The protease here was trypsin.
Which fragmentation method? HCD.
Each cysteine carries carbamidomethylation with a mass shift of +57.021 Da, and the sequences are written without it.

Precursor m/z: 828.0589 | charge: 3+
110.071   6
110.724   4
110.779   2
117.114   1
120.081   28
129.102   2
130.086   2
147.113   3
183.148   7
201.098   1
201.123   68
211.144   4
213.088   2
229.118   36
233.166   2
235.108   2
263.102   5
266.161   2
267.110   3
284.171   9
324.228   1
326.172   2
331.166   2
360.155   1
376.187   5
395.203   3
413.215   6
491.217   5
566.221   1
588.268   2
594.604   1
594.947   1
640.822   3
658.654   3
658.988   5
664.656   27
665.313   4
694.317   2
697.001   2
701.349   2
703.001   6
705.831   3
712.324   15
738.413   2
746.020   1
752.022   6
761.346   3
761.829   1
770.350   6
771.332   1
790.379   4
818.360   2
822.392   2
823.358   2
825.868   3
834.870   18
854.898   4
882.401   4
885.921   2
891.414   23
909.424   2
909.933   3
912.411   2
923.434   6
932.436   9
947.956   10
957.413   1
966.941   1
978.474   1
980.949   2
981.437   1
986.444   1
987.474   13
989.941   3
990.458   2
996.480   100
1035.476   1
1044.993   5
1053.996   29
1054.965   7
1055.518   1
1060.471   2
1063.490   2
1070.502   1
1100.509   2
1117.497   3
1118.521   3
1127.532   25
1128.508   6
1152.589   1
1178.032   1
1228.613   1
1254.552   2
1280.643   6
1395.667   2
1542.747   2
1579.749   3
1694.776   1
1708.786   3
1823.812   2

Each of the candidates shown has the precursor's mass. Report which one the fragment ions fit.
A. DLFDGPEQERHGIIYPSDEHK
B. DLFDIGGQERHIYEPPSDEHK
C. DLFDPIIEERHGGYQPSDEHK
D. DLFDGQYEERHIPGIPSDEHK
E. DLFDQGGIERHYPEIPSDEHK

Answer: C, DLFDPIIEERHGGYQPSDEHK.

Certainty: 0.99
Ion assignments:
110.07,imm(H)
120.08,imm(F)
129.10,y1-H2O
130.09,y1-NH3
147.11,y1
183.15,internal PI-CO
201.12,a2
211.14,internal PI
213.09,internal DP
229.12,b2
235.11,internal FD-CO
263.10,internal FD
266.16,y2-H2O
267.11,internal EH
284.17,y2
324.23,internal PII
326.17,internal DPI
360.16,internal FDP
376.19,b3
395.20,y3-H2O
413.22,y3
491.22,b4
566.22,internal PSDEH
588.27,b5
694.32,y6-H2O
701.35,b6
703.00,y18^3
705.83,y12^2
712.32,y6
738.41,internal PIIEER
752.02,y19^3
761.35,y13-H2O^2
761.83,y13-NH3^2
770.35,y13^2
822.39,p-NH3^3
823.36,y7-NH3
825.87,y14-H2O^2
834.87,y14^2
882.40,y15-H2O^2
885.92,b15^2
891.41,y15^2
947.96,y16^2
987.47,y17-H2O^2
996.48,y17^2
1035.48,b18^2
1044.99,y18-H2O^2
1054.00,y18^2
1060.47,y9
1117.50,y10
1118.52,y19-H2O^2
1127.53,y19^2
1228.61,b10
1254.55,y11